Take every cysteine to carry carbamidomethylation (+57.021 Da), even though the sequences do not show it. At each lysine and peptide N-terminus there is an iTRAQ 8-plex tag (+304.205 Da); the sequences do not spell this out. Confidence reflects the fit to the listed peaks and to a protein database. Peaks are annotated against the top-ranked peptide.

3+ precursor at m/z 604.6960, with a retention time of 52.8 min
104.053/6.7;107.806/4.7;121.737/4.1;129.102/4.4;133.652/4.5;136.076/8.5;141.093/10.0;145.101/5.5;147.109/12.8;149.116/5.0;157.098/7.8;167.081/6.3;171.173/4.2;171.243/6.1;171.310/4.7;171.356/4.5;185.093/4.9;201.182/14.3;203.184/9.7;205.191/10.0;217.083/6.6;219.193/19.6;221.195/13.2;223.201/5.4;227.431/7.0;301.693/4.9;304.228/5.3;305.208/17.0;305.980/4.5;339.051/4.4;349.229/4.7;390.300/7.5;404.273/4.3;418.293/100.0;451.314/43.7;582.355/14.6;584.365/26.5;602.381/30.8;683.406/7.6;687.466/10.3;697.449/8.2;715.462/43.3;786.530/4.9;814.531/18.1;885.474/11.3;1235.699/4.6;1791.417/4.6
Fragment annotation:
- y1 +K, 451.314
- y2 +M, 582.355
- y3 +T, 683.406
- y5 +SD, 885.474
- b1 +L, 418.293
- b3 +PS, 602.381
- b4 +L, 715.462
- b5 +V, 814.531
- b3-H2O, 584.365
- b4-H2O, 697.449
- a1, 390.300
- a4, 687.466
- a5, 786.530
- int PS-CO, 157.098
- int PS-H2O, 167.081
- int PS, 185.093
- int DT, 217.083
- immonium M, 104.053
- intact tag, 305.208
Peptide: LPSLVLSDTMK
Conf.: confident
Mods: only the fixed ones; Monoisotopic mass: 1811.0688 Da; Error: -1.4 ppm; Matched intensity: 66%; Precursor neutral mass: 1811.066 Da; Residues the ladder does not order: P2-S3, S7-D8

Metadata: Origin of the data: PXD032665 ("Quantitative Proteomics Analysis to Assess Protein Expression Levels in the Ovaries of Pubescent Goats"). Sample species: Capra hircus. Experimental condition: strain: Anhui white goat; material: ovary; itraq mix: prepubertal and pubertal ovaries. Digestion protease: trypsin. Mass spectrometer used: Q Exactive HF.